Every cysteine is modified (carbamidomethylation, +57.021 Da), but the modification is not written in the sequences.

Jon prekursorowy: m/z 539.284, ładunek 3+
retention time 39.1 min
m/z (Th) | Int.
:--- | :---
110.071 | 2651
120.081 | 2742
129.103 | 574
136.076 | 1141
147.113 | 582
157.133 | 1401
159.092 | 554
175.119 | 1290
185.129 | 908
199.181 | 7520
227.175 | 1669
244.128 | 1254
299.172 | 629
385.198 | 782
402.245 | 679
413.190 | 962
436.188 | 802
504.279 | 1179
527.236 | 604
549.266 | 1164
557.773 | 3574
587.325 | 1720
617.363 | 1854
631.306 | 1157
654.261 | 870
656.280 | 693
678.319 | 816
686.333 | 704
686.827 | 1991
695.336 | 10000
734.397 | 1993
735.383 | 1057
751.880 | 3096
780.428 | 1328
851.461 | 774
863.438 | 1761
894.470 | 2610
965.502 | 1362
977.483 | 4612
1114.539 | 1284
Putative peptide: LLGAFHNEFGQLNR
Confidence: confident, 99%
Theoretical neutral mass: 1614.8267 Da
Share of listed intensity explained: 70%
Protein match: Nipsnap homolog 3A (C. elegans) (nipsnap3a, A0A8D3E1L8)
Protein positions: 197-210
Organism: Scophthalmus maximus
Neutral mass: 1614.830 Da
Labelled peaks:
  695.34 y12++
  199.18 a2+
  977.48 y8+
  557.77 y9++
  751.88 y13++
  120.08 imm. F
  110.07 imm. H
  734.40 y6+
  686.83 y12-NH3++
  863.44 y7+
  587.33 y5+
  227.18 b2+
  175.12 y1+
  1114.54 y9+
  549.27 y9-NH3++
  631.31 y10++
  413.19 internal GAFH
  686.33 y12-H2O++
  402.25 y3+
Looks chimeric with: LANYLETVR (2+), giving b2+ 185.13, b3+ 299.17, y4+ 504.28, y5+ 617.36, y6+ 780.43, y7+ 894.47, y8+ 965.50

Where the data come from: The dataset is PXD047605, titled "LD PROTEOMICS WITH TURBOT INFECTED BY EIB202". Biological source: Scophthalmus maximus. Recorded for this sample: material: liver lipid droplets; time: 48 hours post-injection; treatment: PBS injection (control). Cleaved with trypsin. Acquired on Q Exactive HF with HCD.